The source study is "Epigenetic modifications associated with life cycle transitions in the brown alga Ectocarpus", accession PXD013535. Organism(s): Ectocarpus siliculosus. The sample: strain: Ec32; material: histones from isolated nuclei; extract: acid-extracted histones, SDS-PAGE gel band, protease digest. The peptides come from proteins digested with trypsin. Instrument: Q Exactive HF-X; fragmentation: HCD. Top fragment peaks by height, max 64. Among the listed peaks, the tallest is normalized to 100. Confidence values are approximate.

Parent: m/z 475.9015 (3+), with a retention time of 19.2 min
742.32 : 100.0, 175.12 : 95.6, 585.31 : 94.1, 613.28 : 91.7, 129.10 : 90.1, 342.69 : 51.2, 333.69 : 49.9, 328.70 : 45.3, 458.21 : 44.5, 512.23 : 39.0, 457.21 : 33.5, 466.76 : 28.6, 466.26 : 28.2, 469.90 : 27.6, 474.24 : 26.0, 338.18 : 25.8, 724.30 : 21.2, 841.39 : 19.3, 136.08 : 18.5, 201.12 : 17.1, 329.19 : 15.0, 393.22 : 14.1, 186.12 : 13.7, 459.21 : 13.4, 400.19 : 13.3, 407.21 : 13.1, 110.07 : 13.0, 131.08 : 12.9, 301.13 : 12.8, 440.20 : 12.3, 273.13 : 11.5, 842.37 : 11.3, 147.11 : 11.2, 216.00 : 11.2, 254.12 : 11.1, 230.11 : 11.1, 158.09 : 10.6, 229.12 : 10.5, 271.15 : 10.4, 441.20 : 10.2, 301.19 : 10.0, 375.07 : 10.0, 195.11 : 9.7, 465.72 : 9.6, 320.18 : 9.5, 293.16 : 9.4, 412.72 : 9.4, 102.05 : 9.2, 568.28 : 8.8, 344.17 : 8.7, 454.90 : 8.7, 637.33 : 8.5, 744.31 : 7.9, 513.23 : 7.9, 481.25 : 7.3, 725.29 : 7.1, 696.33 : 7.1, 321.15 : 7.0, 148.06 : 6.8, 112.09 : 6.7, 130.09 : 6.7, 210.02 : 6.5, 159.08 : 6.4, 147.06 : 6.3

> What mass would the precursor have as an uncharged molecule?
Take the m/z, subtract 1.00728, multiply what remains by 3, and you get 1424.683 Da.

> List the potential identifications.
NREGKVETC(cam)YR(me) (very high)

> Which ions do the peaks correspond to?
mz,ion
512.23,y3
613.28,y4
742.32,y5
841.39,y6
271.15,b2
400.19,b3
457.21,b4
585.31,b5
293.16,b5++
342.69,b6++
407.21,b7++
724.30,y5-H2O
725.29,y5-NH3
254.12,b2-NH3
333.69,b6-H2O++
469.90,p-H2O+++
186.12,int. GK
201.12,int. VE-CO
229.12,int. VE
102.05,immonium E
112.09,immonium R-NH3
136.08,immonium Y